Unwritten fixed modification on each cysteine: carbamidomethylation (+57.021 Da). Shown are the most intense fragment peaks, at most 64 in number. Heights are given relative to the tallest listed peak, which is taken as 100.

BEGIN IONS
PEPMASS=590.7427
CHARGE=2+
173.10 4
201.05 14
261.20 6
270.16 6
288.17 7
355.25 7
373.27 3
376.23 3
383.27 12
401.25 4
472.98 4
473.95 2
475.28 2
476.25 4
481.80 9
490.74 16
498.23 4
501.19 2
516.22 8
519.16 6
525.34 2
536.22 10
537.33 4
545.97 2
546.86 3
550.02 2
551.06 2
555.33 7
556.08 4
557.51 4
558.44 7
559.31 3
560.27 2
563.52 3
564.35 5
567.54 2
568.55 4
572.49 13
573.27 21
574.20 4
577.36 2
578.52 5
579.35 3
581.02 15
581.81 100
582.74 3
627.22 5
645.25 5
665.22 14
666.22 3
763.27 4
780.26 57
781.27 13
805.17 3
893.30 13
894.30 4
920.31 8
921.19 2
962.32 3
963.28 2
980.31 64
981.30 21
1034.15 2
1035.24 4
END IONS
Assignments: y2 +NK (261.20) | y3 +D (376.23) | y4 +C (536.22) | y5 +E (665.22) | y6 +D (780.26) | y7 +I (893.30) | y8 +S (980.31) | y8²⁺ (490.74) | b2 +AE (201.05) | b3 +S (288.17) | b4 +I (401.25) | b5 +D (516.22) | b6 +E (645.25) | b8 +CD (920.31) | y4-NH3 (519.16) | y6-NH3 (763.27) | y8-H2O (962.32) | y8-H2O²⁺ (481.80) | b3-H2O (270.16) | b4-H2O (383.27) | b5-H2O (498.23) | b6-H2O (627.22) | a2 (173.10) | a4 (373.27) | precursor-H2O²⁺ (581.81) | y4 isotope (537.33) | y5 isotope (666.22) | y6 isotope (781.27) | y7 isotope (894.30) | b8 isotope (921.19) | y8 isotope (981.30)
First choice: AESIDECDNK - almost certain, 99%
Monoisotopic mass: 1179.4714 Da | Mass error: -0.5 ppm | Matched intensity: 74% | Neutral mass: 1179.471 Da

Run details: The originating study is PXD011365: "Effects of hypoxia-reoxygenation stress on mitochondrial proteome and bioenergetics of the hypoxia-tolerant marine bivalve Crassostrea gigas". The sample was prepared from Magallana gigas. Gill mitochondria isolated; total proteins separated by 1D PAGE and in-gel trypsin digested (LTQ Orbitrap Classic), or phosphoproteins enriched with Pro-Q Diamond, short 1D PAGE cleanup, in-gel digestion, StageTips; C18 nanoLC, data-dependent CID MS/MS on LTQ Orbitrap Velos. Conditions of this sample: material: gill mitochondria; extract: phosphoprotein-enriched mitochondrial proteins. The protease used was trypsin. Low-resolution MS/MS; allow 0.5 m/z on fragment masses.